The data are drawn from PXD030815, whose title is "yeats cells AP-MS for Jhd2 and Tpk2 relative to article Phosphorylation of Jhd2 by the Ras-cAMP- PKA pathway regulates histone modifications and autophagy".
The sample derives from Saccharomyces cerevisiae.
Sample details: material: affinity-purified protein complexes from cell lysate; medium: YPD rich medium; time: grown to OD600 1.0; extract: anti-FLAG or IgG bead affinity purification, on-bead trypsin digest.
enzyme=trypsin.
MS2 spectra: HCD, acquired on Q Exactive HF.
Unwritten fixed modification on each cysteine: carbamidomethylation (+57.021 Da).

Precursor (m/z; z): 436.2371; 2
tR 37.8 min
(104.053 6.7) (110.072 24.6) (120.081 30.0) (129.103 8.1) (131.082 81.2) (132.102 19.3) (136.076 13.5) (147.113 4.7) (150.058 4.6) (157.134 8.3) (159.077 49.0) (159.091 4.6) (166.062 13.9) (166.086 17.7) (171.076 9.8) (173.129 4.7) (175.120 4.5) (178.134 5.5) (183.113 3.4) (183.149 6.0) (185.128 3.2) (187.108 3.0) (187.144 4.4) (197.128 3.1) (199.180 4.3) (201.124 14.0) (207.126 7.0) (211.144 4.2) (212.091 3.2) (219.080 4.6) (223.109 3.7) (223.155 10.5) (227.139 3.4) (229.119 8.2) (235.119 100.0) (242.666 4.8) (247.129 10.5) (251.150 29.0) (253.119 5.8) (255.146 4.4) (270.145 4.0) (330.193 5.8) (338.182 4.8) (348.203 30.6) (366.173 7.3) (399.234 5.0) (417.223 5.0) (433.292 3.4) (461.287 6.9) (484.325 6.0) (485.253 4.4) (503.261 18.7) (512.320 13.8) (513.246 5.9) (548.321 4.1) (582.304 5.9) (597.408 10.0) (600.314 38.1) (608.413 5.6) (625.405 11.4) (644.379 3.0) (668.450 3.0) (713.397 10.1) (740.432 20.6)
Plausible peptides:
* SALPHLSF (confident, 98%)
Mods: none
Calculated monoisotopic mass: 870.4600 Da
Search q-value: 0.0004
Source protein: Elongation factor 1 alpha-like protein (HBS1, P32769)
Location: 163-170
Measured neutral mass: 870.460 Da
Order taken from the database: S1-A2, H5-L6
Peak identities: 166.09 y1+; 253.12 y2+; 503.26 y4+; 600.31 y5+; 713.40 y6+; 159.08 b2+; 485.25 y4-H2O+; 582.30 y5-H2O+; 131.08 a2+; 157.13 int. AL-CO; 173.13 int. LS-CO; 183.11 int. LS-H2O; 183.15 int. LP-CO; 185.13 int. AL; 201.12 int. LS; 207.13 int. PH-CO; 211.14 int. LP; 223.16 int. HL-CO; 235.12 int. PH; 251.15 int. HL; 338.18 int. HLS; 348.20 int. LPH; 461.29 int. LPHL; 110.07 immonium H; 120.08 immonium F